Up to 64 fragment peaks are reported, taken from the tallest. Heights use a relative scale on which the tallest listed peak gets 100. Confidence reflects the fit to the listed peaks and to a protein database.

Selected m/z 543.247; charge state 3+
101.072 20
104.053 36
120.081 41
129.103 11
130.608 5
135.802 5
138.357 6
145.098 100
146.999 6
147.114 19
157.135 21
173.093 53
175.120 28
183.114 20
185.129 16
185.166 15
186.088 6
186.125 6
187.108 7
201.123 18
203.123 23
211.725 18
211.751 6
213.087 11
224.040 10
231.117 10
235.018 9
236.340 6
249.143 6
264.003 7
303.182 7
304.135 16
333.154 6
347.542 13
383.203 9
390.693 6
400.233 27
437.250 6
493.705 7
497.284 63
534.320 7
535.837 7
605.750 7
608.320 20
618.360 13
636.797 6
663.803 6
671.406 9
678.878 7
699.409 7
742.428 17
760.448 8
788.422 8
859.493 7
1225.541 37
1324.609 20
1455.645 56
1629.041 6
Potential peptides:
- TAMVFGQMNEPPGAR with a sodium ion in place of a proton (+21.982 Da) (unlocalised) (prob. 90%)
Precursor neutral mass: 1626.719 Da
Assignments: Q immonium (101.072) | M immonium (104.053) | F immonium (120.081) | a2 (145.098) | b2 (173.093) | y1 (175.120) | int. GQ (186.088) | int. MV-CO (203.123) | int. MV (231.117) | y5++ (249.143) | y3 (303.182) | b3 (304.135) | int. FGQ (333.154) | y4-NH3 (383.203) | y4 (400.233) | y5 (497.284) | y11 (1225.541) | y12 (1324.609) | y13 (1455.645)

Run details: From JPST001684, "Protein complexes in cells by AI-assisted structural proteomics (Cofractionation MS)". Organism(s): Bacillus subtilis subsp. subtilis str. 168. Sample details: strain: 168. Digest: trypsin. These spectra were measured on Q Exactive.